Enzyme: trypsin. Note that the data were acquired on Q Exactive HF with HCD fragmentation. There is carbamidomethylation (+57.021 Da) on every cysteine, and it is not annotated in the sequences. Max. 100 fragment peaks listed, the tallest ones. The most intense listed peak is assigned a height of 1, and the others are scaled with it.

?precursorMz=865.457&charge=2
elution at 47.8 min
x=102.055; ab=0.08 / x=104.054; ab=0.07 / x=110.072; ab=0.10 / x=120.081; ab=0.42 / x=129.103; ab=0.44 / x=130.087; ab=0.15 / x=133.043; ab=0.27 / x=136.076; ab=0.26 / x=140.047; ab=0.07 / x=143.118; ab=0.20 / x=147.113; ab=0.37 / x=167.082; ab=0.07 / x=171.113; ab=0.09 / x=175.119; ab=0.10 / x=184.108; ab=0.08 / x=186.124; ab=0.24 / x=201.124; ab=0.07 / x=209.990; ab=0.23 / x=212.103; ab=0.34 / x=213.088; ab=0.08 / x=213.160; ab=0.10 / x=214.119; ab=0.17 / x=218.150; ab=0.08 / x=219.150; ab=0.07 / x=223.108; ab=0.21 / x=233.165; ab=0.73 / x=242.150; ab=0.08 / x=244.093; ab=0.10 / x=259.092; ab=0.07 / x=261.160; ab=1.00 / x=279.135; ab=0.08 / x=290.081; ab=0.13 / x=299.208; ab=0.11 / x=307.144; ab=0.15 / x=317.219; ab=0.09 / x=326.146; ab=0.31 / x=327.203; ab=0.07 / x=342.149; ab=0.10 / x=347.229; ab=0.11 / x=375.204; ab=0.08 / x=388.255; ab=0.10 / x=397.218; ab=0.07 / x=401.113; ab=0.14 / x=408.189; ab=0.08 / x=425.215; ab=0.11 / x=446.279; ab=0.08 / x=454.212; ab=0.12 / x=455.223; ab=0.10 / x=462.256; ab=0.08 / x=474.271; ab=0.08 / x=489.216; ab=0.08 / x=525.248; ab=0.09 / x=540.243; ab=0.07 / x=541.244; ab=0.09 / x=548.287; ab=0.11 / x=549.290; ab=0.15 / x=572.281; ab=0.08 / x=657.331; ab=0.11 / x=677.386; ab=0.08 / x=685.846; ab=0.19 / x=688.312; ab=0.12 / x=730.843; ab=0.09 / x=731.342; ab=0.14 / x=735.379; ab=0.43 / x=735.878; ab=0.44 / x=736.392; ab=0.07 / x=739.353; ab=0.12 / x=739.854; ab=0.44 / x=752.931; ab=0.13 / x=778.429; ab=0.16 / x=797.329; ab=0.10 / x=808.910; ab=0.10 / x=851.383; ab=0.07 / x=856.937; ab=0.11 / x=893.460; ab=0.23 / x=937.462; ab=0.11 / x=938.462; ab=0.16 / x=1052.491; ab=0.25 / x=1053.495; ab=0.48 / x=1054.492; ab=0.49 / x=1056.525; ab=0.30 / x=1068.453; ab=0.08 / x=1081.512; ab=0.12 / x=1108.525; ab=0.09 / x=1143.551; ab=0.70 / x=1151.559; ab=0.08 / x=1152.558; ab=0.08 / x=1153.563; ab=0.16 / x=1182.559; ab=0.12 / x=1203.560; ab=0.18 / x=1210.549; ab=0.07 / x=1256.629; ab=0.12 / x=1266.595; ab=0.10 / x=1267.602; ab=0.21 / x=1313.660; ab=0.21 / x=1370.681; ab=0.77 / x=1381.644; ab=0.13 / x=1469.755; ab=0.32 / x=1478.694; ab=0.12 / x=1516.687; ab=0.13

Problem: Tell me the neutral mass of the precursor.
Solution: 1728.899 Da, the result of (m/z minus 1.00728) times 2.

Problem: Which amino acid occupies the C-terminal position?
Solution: The residue is lysine (K).

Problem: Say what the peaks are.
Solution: immonium F = 120.081 | y1-H2O = 129.103 | y1-NH3 = 130.087 | immonium Y = 136.076 | y1 = 147.113 | int(VGG) = 214.119 | a2 = 233.165 | b2 = 261.160 | int(VGGL) = 327.203 | y3 = 347.229 | a5 = 446.279 | y4 = 462.256 | b5 = 474.271 | y10++ = 572.281 | y12++ = 657.331 | y6 = 677.386 | y13++ = 685.846 | y14++ = 735.379 | y14++ isotope = 735.878 | y7 = 778.429 | y15++ = 808.910 | parent-NH3++ = 856.937 | y8 = 893.460 | y9 = 1056.525 | y10 = 1143.551 | y11 = 1256.629 | y12 = 1313.660 | y13 = 1370.681 | y14 = 1469.755

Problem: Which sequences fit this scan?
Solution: {"LFVGGLSYDTSKDSLK": 0.99}

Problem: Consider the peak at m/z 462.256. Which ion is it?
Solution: m/z: 462.256 | Ion: y4 | Description: the last 4 residues (DSLK), charge 1+

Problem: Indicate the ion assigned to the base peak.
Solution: Assignment for m/z 261.160: b2, i.e. the first 2 residues (LF), charge 1+.

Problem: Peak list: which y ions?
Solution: y1, y3, y4, y6, y7, y8, y9, y10, y11, y12, y13, y14 and y15.